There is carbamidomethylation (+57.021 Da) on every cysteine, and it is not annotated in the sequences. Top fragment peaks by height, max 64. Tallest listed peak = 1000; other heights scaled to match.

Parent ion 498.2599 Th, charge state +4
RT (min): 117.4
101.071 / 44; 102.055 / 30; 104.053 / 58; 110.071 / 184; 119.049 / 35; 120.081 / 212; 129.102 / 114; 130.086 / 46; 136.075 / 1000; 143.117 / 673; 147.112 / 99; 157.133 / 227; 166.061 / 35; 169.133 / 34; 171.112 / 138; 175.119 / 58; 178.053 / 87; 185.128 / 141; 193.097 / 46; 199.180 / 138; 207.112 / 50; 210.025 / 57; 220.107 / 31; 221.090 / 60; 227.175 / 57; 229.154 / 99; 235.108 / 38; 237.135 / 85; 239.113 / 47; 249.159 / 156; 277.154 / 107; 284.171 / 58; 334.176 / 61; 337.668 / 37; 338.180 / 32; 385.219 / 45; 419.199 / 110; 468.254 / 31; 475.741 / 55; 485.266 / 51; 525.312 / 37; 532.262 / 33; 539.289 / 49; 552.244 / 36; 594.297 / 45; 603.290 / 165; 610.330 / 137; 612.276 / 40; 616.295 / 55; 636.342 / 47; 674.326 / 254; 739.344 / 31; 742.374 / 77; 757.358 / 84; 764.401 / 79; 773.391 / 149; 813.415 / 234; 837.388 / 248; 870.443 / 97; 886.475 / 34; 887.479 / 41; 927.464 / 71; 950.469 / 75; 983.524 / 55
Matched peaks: 101.071 imm Q, 104.053 imm M, 110.071 imm H, 129.102 y1-H2O, 130.086 y1-NH3, 136.075 imm Y, 143.117 a2, 147.112 y1, 171.112 b2, 193.097 int(GY-CO), 199.180 int(LL-CO), 207.112 int(YA-CO), 221.090 int(GY), 227.175 int(LL), 235.108 int(YA), 237.135 int(VH), 239.113 int(HT), 249.159 int(YL-CO), 277.154 int(YL), 284.171 y2, 334.176 int(GYL), 337.668 y6^2, 338.180 int(VHT), 385.219 y3, 419.199 y7^2, 468.254 y4-CH4SO, 475.741 y8^2, 539.289 y5-CH4SO, 603.290 y5, 610.330 y6-CH4SO, 636.342 b6, 674.326 y6, 764.401 b8, 773.391 y7-CH4SO, 837.388 y7, 886.475 y8-CH4SO, 927.464 b9, 950.469 y8
Plausible peptides:
- GLVHTQAGYLLYAAM[Oxidation]THK 99%
Mods: oxidation on M15
Elemental formula: C90H140N24O25S
Explained intensity: 71%
Backbone bonds with an ion: 11 of 17
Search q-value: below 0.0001
Protein match: Acetyl-coenzyme A synthetase 2-like, mitochondrial (Acss1, Q99NB1)
Protein's organism: Mus musculus
Measured neutral mass: 1989.010 Da

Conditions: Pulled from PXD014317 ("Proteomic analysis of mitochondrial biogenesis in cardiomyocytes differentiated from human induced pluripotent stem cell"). The study covers Homo sapiens and Mus musculus. The sample: material: heart; time: adult (90 days); extract: mitochondria-enriched protein extract. Digest: trypsin. The mass spectrometer used for acquisition was Q Exactive.